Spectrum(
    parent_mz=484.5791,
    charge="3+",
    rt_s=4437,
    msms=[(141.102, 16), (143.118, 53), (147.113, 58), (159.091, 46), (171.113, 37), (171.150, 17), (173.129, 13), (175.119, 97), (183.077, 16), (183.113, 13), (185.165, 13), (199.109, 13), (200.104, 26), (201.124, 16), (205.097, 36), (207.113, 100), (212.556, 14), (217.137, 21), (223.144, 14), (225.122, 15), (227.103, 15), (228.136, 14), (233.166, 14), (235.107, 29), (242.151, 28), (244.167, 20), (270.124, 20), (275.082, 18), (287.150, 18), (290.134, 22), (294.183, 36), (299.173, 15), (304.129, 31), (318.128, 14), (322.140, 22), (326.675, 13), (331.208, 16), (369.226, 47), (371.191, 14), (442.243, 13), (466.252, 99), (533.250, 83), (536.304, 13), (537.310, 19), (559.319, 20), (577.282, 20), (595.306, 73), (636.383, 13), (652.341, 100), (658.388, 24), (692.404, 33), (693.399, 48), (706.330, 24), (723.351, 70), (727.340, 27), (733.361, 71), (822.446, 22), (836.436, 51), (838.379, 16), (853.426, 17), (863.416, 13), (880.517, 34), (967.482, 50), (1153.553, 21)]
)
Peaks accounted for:
mz,ion
175.119,y_1
466.252,y_3
723.351,y_5
836.436,y_6
967.482,y_7
1153.553,y_8
577.282,y_8++
171.113,b_2
299.173,b_3
706.330,y_5-NH3
143.118,a_2
371.191,internal IQE
159.091,imm W
Possible identities:
  VAQWMIQEPH(cam)R | 0.75

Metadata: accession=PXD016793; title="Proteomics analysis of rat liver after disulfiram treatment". The sample was prepared from Rattus norvegicus. Liver homogenized in sodium deoxycholate buffer, reduced/alkylated (TCEP, chloroacetamide), trypsin digested, SDB-RPS StageTip cleanup; nanoLC C18 120 min gradient, Q Exactive HF-X DDA top20 HCD positive mode; MaxQuant LFQ. Recorded for this sample: strain: Sprague-Dawley; material: liver; treatment: none (standard diet alone); dose: 0 mg/kg body weight; medium: standard diet; time: 12 weeks. The enzyme used for digestion was trypsin. Fragmentation was carried out by HCD.